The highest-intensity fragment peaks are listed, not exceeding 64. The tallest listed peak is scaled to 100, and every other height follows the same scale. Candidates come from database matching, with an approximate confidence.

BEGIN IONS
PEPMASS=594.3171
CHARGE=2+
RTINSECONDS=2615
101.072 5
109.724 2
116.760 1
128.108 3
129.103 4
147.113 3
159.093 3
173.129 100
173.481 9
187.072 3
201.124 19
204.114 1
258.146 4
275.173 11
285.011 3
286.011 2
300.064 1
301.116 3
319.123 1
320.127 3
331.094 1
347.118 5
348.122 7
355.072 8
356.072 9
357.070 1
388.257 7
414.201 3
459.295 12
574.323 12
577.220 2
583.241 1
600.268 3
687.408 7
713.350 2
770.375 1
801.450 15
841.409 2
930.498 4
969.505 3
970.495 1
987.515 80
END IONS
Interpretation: TVGENLDALGAK
Chance of being right: 0.99
Mods: none
Theoretical neutral mass: 1186.6194 Da
Intensity explained: 79%
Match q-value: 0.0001
Source protein: Dihydroxy-acid dehydratase (ilvD, Q725Q1)
Position in protein: 344-355
Residues whose order the peaks leave open: T1-V2
Annotated peaks: y1-H2O at 129.10, y1 at 147.11, a2 at 173.13, internal GE at 187.07, b2 at 201.12, b3 at 258.15, y3 at 275.17, internal GEN at 301.12, y4 at 388.26, internal GENL at 414.20, y5 at 459.30, y6 at 574.32, y7 at 687.41, y8 at 801.45, y9 at 930.50, y10-H2O at 969.51, b10 at 970.50, y10 at 987.52

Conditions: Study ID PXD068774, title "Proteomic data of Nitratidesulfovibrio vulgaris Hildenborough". Sample species: Nitratidesulfovibrio vulgaris str. Hildenborough. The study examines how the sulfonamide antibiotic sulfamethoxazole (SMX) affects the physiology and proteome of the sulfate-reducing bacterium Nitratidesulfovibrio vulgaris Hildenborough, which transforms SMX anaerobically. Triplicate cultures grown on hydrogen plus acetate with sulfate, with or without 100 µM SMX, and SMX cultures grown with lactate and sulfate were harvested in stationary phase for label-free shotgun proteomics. Conditions of this sample: strain: Hildenborough DSM 644; material: whole cell pellet; treatment: no sulfamethoxazole; dose: 0 µM; medium: hydrogen, acetate, sulfate; time: day 31, late stationary phase; extract: tryptic digest of crude extract. The digestion used trypsin. MS2 spectra: HCD, acquired on Orbitrap Fusion.